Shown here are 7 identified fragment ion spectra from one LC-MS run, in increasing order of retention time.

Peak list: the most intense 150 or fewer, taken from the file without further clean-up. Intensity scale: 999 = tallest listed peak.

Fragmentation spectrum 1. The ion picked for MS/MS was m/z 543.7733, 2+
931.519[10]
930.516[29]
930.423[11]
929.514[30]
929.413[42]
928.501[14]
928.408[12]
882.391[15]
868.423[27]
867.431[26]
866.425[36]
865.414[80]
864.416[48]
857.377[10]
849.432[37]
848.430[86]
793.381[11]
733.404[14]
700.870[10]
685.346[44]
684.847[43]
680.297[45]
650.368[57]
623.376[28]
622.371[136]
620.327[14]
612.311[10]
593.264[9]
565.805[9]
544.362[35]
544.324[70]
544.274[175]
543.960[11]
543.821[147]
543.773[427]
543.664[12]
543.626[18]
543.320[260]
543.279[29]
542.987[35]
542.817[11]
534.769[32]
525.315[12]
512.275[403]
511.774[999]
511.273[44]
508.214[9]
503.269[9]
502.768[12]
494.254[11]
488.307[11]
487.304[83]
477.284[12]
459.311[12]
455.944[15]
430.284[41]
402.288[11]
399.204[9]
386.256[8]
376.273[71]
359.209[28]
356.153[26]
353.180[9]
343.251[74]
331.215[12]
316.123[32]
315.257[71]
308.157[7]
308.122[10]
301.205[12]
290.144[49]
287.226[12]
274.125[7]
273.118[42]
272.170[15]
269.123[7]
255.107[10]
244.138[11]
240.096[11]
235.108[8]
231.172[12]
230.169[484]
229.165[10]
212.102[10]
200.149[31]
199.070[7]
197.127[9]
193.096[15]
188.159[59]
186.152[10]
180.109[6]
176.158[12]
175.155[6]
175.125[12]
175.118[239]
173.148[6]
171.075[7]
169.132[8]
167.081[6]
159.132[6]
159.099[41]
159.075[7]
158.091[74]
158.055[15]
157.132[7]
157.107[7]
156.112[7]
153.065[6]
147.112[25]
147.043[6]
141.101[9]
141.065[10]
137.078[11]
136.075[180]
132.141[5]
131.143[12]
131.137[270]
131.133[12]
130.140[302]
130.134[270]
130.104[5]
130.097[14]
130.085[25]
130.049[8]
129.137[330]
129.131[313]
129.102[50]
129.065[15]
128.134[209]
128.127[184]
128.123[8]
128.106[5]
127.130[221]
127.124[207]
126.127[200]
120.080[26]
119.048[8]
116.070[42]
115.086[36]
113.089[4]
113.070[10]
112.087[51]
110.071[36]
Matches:
  [TMT6plex]-ISGYM[Oxidation]DR (confident, 99%)
Modified residues: a TMT 6/10/11-plex tag on the N-terminus and oxidation on M5 | Molecular formula: C43[13C]4H76N11[15N]O15S | Error: -5.3 ppm | Bond coverage: 6 of 6 | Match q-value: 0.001
Fragment assignments: 112.087 = imm. R-NH3, 113.089 = imm. R-NH3 iso1, 126.127 = reporter ion, 127.124 = reporter ion, 127.130 = reporter ion, 128.123 = reporter ion, 128.127 = reporter ion, 128.134 = reporter ion, 129.131 = reporter ion, 129.137 = reporter ion, 130.134 = reporter ion, 130.140 = reporter ion, 131.133 = reporter ion, 131.137 = reporter ion, 131.143 = reporter ion, 132.141 = reporter ion iso1, 136.075 = imm. Y, 137.078 = imm. Y iso1, 157.107 = y1-H2O, 158.091 = y1-NH3, 175.118 = y1, 230.169 = intact tag, 231.172 = intact tag iso1, 273.118 = y2-NH3, 290.144 = y2, 308.122 = internal SGY, 315.257 = a1, 343.251 = b1, 402.288 = a2, 430.284 = b2, 459.311 = a3, 487.304 = b3, 488.307 = b3 iso1, 511.774 = precursor-CH4SO 2+, 512.275 = precursor-CH4SO 2+ iso1, 534.769 = precursor-H2O 2+, 543.773 = precursor 2+, 544.274 = precursor 2+ iso1, 593.264 = y5-CH4SO, 622.371 = a4, 623.376 = a4 iso1, 650.368 = b4, 680.297 = y6-CH4SO, 733.404 = b5-CH4SO, 848.430 = b6-CH4SO, 849.432 = b6-CH4SO iso1

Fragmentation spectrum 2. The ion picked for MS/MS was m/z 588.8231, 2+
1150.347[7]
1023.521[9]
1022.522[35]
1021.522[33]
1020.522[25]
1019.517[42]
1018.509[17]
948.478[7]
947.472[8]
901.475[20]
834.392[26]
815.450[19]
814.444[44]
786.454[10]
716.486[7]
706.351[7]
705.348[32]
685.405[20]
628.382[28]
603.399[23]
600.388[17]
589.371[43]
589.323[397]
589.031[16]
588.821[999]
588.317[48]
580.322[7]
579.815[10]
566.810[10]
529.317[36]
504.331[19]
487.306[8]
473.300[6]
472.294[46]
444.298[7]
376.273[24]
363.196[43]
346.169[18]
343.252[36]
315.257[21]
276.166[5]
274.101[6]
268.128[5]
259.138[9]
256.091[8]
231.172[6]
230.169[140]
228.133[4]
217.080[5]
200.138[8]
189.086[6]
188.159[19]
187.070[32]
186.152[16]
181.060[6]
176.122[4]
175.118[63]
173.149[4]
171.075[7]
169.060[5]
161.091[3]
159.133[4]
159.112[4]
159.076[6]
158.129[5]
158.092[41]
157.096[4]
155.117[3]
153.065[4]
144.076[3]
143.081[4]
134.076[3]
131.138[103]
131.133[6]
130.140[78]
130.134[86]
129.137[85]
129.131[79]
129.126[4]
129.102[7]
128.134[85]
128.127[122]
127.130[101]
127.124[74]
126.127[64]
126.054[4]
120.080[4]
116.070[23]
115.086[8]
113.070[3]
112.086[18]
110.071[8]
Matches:
  [TMT6plex]-LEGVGESTR (confident, 99%)
Modified residues: a TMT 6/10/11-plex tag on the N-terminus | Molecular formula: C46[13C]4H86N13[15N]O18 | Error: -2.8 ppm | Bond coverage: 8 of 8 | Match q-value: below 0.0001
Fragment assignments: 112.086 = imm. R-NH3, 126.127 = reporter ion, 127.124 = reporter ion, 127.130 = reporter ion, 128.127 = reporter ion, 128.134 = reporter ion, 129.102 = internal GV-CO, 129.126 = reporter ion, 129.131 = reporter ion, 129.137 = reporter ion, 130.134 = reporter ion, 130.140 = reporter ion, 131.133 = reporter ion, 131.138 = reporter ion, 157.096 = internal GV, 158.092 = y1-NH3, 159.076 = internal EG-CO, 161.091 = internal ST-CO, 169.060 = internal EG-H2O, 171.075 = internal ST-H2O, 175.118 = y1, 176.122 = y1 iso1, 187.070 = internal EG, 189.086 = internal ST, 217.080 = internal ES, 230.169 = intact tag, 231.172 = intact tag iso1, 256.091 = internal GES-H2O, 259.138 = y2-NH3, 274.101 = internal GES, 276.166 = y2, 315.257 = a1, 343.252 = b1, 346.169 = y3-NH3, 363.196 = y3, 444.298 = a2, 472.294 = b2, 473.300 = b2 iso1, 529.317 = b3, 579.815 = precursor-H2O 2+, 580.322 = precursor-H2O 2+ iso1, 588.821 = precursor 2+, 589.323 = precursor 2+ iso1, 600.388 = a4, 628.382 = b4, 685.405 = b5, 705.348 = y7, 706.351 = y7 iso1, 786.454 = a6, 814.444 = b6, 815.450 = b6 iso1, 834.392 = y8, 901.475 = b7

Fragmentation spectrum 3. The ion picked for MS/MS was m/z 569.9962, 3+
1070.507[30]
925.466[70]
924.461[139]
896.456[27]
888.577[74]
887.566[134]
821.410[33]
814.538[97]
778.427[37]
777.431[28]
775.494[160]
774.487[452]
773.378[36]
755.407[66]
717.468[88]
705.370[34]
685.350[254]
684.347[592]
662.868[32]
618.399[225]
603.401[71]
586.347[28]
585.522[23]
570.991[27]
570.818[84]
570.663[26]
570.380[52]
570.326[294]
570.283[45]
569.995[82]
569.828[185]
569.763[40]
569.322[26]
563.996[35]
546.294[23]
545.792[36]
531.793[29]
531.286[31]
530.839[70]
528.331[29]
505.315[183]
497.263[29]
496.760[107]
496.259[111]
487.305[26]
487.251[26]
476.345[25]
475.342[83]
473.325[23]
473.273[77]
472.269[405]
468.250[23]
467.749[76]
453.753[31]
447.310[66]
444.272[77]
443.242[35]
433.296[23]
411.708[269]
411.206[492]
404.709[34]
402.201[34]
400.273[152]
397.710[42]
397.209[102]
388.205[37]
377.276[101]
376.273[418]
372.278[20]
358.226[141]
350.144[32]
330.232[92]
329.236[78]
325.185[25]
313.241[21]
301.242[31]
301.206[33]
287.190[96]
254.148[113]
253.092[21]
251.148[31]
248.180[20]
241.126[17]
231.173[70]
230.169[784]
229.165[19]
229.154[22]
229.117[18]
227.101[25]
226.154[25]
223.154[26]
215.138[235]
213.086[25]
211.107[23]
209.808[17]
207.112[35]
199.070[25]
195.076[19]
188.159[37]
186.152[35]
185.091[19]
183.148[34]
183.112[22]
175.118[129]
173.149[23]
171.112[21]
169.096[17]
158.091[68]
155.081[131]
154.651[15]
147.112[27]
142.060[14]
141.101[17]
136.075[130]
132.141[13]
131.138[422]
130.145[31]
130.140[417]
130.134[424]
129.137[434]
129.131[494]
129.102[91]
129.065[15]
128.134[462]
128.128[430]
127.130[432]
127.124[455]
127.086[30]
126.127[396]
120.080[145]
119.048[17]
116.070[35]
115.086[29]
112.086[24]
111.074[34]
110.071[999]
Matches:
  [TMT6plex]-GANPDHLGVLEK[TMT6plex] (confident, 99%)
Modified residues: a TMT 6/10/11-plex tag on the N-terminus and a TMT 6/10/11-plex tag on K12 | Molecular formula: C70[13C]8H128N18[15N]2O22 | Error: -3.1 ppm | Bond coverage: 10 of 11 | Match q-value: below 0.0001
Fragment assignments: 110.071 = imm. H, 111.074 = imm. H iso1, 126.127 = reporter ion, 127.124 = reporter ion, 127.130 = reporter ion, 128.128 = reporter ion, 128.134 = reporter ion, 129.131 = reporter ion, 129.137 = reporter ion, 130.134 = reporter ion, 130.140 = reporter ion, 130.145 = reporter ion, 131.138 = reporter ion, 132.141 = reporter ion iso1, 171.112 = internal LG, 185.091 = internal PD-CO, 213.086 = internal PD, 223.154 = internal HL-CO, 230.169 = intact tag, 231.173 = intact tag iso1, 251.148 = internal HL, 253.092 = internal DH, 287.190 = b1, 330.232 = a2, 350.144 = internal PDH, 358.226 = b2, 376.273 = y1, 377.276 = y1 iso1, 402.201 = b6-H2O 2+, 411.206 = b6 2+, 411.708 = b6 2+ iso1, 444.272 = a3, 467.749 = b7 2+, 468.250 = b7 2+ iso1, 472.269 = b3, 473.273 = b3 iso1, 487.251 = b8-H2O 2+, 487.305 = y2-H2O, 496.259 = b8 2+, 496.760 = b8 2+ iso1, 497.263 = b8 2+ iso2, 505.315 = y2, 545.792 = b9 2+, 546.294 = b9 2+ iso1, 563.996 = precursor-H2O 3+, 569.995 = precursor 3+, 618.399 = y3, 684.347 = b5, 685.350 = b5 iso1, 717.468 = y4, 774.487 = y5, 775.494 = y5 iso1, 821.410 = b6, 887.566 = y6

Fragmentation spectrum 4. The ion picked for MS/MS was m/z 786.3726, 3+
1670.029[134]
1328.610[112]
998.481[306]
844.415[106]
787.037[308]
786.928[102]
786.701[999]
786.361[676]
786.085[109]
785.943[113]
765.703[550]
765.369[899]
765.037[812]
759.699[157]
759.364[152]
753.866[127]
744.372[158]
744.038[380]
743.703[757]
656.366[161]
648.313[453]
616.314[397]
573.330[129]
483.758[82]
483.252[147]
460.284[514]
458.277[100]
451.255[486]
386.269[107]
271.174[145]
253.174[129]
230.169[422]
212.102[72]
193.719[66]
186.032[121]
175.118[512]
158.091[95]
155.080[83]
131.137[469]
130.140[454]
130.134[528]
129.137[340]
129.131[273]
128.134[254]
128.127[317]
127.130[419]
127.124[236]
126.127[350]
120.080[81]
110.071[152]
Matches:
  [TMT6plex]-RFGM[Oxidation]LDTNDGPGM[Oxidation]EDTALR (fairly confident, 90%)
Modified residues: a TMT 6/10/11-plex tag on the N-terminus, oxidation on M4 and oxidation on M13 | Molecular formula: C94[13C]4H158N27[15N]O35S2 | Error: -1.3 ppm | Bond coverage: 6 of 18 | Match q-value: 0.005 | Taxon: Rattus norvegicus
Fragment assignments: 120.080 = imm. F, 126.127 = reporter ion, 127.124 = reporter ion, 127.130 = reporter ion, 128.127 = reporter ion, 128.134 = reporter ion, 129.131 = reporter ion, 129.137 = reporter ion, 130.134 = reporter ion, 130.140 = reporter ion, 131.137 = reporter ion, 158.091 = y1-NH3, 175.118 = y1, 212.102 = internal GPG, 230.169 = intact tag, 271.174 = y2-NH3, 386.269 = b1, 460.284 = y4, 483.252 = b6 2+, 483.758 = b6 2+ iso1, 573.330 = b3-NH3, 648.313 = b9 2+, 753.866 = b12 2+, 765.037 = precursor-CH4SO 3+, 765.369 = precursor-CH4SO 3+ iso1, 765.703 = precursor-CH4SO 3+ iso2, 844.415 = y8-CH4SO, 998.481 = y10-CH4SO

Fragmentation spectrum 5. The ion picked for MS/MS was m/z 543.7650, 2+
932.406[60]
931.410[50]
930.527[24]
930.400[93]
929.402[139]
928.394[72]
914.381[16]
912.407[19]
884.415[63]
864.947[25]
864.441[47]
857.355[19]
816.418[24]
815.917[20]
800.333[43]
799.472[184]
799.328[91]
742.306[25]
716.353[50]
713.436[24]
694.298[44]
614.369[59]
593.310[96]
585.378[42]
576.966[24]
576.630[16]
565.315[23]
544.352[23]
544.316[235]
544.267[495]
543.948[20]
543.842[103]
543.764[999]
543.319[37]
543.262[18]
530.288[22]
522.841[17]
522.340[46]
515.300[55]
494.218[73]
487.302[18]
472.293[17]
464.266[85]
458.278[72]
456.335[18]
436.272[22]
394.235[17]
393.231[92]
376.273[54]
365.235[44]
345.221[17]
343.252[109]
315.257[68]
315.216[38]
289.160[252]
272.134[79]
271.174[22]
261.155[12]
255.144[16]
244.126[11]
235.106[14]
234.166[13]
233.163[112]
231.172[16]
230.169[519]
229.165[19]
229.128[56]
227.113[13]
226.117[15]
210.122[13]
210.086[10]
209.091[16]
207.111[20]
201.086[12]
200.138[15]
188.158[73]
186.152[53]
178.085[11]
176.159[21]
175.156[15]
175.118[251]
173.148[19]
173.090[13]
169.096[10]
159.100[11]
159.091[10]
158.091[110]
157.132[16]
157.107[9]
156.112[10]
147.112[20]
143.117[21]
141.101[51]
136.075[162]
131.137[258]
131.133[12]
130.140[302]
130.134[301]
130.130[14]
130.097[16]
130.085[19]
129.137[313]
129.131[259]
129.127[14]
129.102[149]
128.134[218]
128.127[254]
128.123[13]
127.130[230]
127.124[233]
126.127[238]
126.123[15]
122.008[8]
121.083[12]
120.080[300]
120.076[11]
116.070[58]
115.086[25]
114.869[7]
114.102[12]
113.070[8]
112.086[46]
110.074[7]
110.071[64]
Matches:
  [TMT6plex]-YAEC[Methylthio]GLR (confident, 99%)
Modified residues: a TMT 6/10/11-plex tag on the N-terminus and methylthio (MMTS) blocking on C4 | Molecular formula: C43[13C]4H76N11[15N]O13S2 | Error: -4.3 ppm | Bond coverage: 6 of 6 | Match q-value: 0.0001
Fragment assignments: 112.086 = imm. R-NH3, 126.123 = reporter ion, 126.127 = reporter ion, 127.124 = reporter ion, 127.130 = reporter ion, 128.123 = reporter ion, 128.127 = reporter ion, 128.134 = reporter ion, 129.127 = reporter ion, 129.131 = reporter ion, 129.137 = reporter ion, 130.130 = reporter ion, 130.134 = reporter ion, 130.140 = reporter ion, 131.133 = reporter ion, 131.137 = reporter ion, 136.075 = imm. Y, 157.107 = y1-H2O, 158.091 = y1-NH3, 175.118 = y1, 230.169 = intact tag, 231.172 = intact tag iso1, 271.174 = y2-NH3, 345.221 = y3, 365.235 = a1, 393.231 = b1, 394.235 = b1 iso1, 436.272 = a2, 464.266 = b2, 494.218 = y4, 543.764 = precursor 2+, 544.267 = precursor 2+ iso1, 565.315 = a3, 593.310 = b3, 694.298 = y6, 742.306 = b4, 799.328 = b5, 800.333 = b5 iso1, 884.415 = a6, 912.407 = b6

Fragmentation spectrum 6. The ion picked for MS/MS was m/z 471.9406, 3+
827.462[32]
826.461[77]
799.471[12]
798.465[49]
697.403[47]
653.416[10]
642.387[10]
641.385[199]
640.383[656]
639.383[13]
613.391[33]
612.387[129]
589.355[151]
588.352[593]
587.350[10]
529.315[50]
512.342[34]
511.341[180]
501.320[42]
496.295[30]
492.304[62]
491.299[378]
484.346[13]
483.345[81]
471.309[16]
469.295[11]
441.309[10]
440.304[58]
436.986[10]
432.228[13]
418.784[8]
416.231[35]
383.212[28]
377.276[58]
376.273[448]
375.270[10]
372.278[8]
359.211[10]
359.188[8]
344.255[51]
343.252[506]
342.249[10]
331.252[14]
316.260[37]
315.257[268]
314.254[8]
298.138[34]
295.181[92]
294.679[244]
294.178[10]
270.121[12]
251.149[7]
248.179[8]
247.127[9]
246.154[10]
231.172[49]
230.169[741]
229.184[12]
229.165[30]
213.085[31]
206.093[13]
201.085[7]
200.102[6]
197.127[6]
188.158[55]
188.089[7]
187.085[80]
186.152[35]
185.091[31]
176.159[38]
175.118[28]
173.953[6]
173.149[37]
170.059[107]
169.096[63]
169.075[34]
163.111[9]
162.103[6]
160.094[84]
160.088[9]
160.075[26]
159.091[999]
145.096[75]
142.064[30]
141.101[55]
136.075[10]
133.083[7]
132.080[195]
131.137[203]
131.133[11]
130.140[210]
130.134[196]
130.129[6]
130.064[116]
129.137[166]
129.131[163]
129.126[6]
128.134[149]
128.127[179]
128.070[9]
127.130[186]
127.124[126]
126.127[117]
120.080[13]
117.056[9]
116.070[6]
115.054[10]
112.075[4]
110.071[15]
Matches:
  [TMT6plex]-LPAEWPDK[TMT6plex] (confident, 99%)
Modified residues: a TMT 6/10/11-plex tag on the N-terminus and a TMT 6/10/11-plex tag on K8 | Molecular formula: C61[13C]8H106N12[15N]2O17 | Error: -4.9 ppm | Bond coverage: 7 of 7 | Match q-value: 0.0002 | Taxon: Rattus norvegicus
Fragment assignments: 126.127 = reporter ion, 127.124 = reporter ion, 127.130 = reporter ion, 128.127 = reporter ion, 128.134 = reporter ion, 129.126 = reporter ion, 129.131 = reporter ion, 129.137 = reporter ion, 130.129 = reporter ion, 130.134 = reporter ion, 130.140 = reporter ion, 131.133 = reporter ion, 131.137 = reporter ion, 141.101 = internal PA-CO, 159.091 = imm. W, 160.094 = imm. W iso1, 169.096 = internal PA, 185.091 = internal PD-CO, 201.085 = internal AE, 213.085 = internal PD, 230.169 = intact tag, 231.172 = intact tag iso1, 246.154 = y2 2+, 294.679 = y3 2+, 295.181 = y3 2+ iso1, 298.138 = internal PAE, 315.257 = a1, 316.260 = a1 iso1, 343.252 = b1, 344.255 = b1 iso1, 376.273 = y1, 377.276 = y1 iso1, 440.304 = b2, 441.309 = b2 iso1, 483.345 = a3, 484.346 = a3 iso1, 491.299 = y2, 492.304 = y2 iso1, 511.341 = b3, 512.342 = b3 iso1, 588.352 = y3, 589.355 = y3 iso1, 612.387 = a4, 613.391 = a4 iso1, 640.383 = b4, 641.385 = b4 iso1, 642.387 = b4 iso2, 798.465 = a5, 799.471 = a5 iso1, 826.461 = b5, 827.462 = b5 iso1

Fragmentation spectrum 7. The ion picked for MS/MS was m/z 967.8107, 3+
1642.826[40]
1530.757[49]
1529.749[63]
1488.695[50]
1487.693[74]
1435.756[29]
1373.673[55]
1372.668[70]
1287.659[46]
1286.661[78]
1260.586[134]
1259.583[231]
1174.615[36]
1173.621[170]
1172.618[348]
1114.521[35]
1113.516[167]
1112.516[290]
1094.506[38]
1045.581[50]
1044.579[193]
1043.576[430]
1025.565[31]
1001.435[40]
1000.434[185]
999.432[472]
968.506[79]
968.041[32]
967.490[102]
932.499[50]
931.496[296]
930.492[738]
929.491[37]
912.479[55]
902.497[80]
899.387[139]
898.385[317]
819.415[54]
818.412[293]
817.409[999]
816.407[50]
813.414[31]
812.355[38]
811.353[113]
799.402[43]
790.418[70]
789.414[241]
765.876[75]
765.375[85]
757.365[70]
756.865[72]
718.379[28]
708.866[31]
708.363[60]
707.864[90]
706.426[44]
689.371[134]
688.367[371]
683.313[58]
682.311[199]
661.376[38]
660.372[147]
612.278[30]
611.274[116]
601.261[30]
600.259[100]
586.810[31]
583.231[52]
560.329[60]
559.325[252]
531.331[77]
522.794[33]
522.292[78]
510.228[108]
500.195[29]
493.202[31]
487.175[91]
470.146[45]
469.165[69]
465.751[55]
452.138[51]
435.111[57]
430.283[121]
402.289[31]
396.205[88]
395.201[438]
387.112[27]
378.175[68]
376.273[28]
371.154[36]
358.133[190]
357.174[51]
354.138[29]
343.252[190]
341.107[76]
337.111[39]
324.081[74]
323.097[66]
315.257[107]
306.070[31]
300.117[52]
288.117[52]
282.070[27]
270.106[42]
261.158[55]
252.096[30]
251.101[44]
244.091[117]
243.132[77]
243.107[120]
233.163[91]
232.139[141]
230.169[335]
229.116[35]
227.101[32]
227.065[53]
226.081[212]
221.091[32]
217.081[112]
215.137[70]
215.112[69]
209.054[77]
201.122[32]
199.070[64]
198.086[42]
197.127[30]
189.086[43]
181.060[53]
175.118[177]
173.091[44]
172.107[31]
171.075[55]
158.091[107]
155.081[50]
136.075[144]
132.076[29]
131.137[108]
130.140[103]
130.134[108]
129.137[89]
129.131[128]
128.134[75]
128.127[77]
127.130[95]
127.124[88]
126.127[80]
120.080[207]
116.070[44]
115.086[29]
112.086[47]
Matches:
  [TMT6plex]-LSEEEILENQDLFLTSEATDYGR (confident, 99%)
Modified residues: a TMT 6/10/11-plex tag on the N-terminus | Molecular formula: C123[13C]4H198N29[15N]O47 | Error: -0.9 ppm | Bond coverage: 22 of 22 | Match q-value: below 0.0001
Fragment assignments: 112.086 = imm. R-NH3, 120.080 = imm. F, 126.127 = reporter ion, 127.124 = reporter ion, 127.130 = reporter ion, 128.127 = reporter ion, 128.134 = reporter ion, 129.131 = reporter ion, 129.137 = reporter ion, 130.134 = reporter ion, 130.140 = reporter ion, 131.137 = reporter ion, 136.075 = imm. Y, 155.081 = internal AT-H2O, 158.091 = y1-NH3, 171.075 = internal TS-H2O, 173.091 = internal AT, 175.118 = y1, 189.086 = internal TS, 197.127 = internal LT-H2O, 199.070 = internal SE-H2O, 201.122 = internal DL-CO, 215.112 = y2-NH3, 215.137 = internal LT, 217.081 = internal SE, 221.091 = internal YG, 226.081 = internal EN-H2O, 229.116 = internal DL, 230.169 = intact tag, 232.139 = y2, 233.163 = internal LF-CO, 243.107 = internal NQ, 243.132 = internal EI, 244.091 = internal EN, 261.158 = internal LF, 270.106 = internal SEA-H2O, 288.117 = internal SEA, 315.257 = a1, 343.252 = b1, 357.174 = internal LEN, 358.133 = internal NQD, 378.175 = y3-NH3, 395.201 = y3, 396.205 = y3 iso1, 402.289 = a2, 430.283 = b2, 487.175 = internal ENQD, 493.202 = y4-NH3, 510.228 = y4, 531.331 = a3, 559.325 = b3, 560.329 = b3 iso1, 611.274 = y5, 612.278 = y5 iso1, 660.372 = a4, 661.376 = a4 iso1, 682.311 = y6, 683.313 = y6 iso1, 688.367 = b4, 689.371 = b4 iso1, 789.414 = a5, 790.418 = a5 iso1, 799.402 = b5-H2O, 811.353 = y7, 812.355 = y7 iso1, 817.409 = b5, 818.412 = b5 iso1, 819.415 = b5 iso2, 898.385 = y8, 899.387 = y8 iso1, 902.497 = a6, 912.479 = b6-H2O, 930.492 = b6, 931.496 = b6 iso1, 932.499 = b6 iso2, 999.432 = y9, 1000.434 = y9 iso1, 1001.435 = y9 iso2, 1025.565 = b7-H2O, 1043.576 = b7, 1044.579 = b7 iso1, 1045.581 = b7 iso2, 1094.506 = y10-H2O, 1112.516 = y10, 1113.516 = y10 iso1, 1114.521 = y10 iso2, 1172.618 = b8, 1173.621 = b8 iso1, 1174.615 = b8 iso2, 1259.583 = y11, 1260.586 = y11 iso1, 1286.661 = b9, 1287.659 = b9 iso1, 1372.668 = y12, 1373.673 = y12 iso1, 1487.693 = y13, 1488.695 = y13 iso1, 1529.749 = b11, 1530.757 = b11 iso1, 1642.826 = b12

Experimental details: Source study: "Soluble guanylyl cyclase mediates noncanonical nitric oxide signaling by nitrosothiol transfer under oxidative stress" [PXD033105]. Organisms in this study: Mus musculus and Rattus norvegicus. Digested with trypsin. Measured on Q Exactive HF.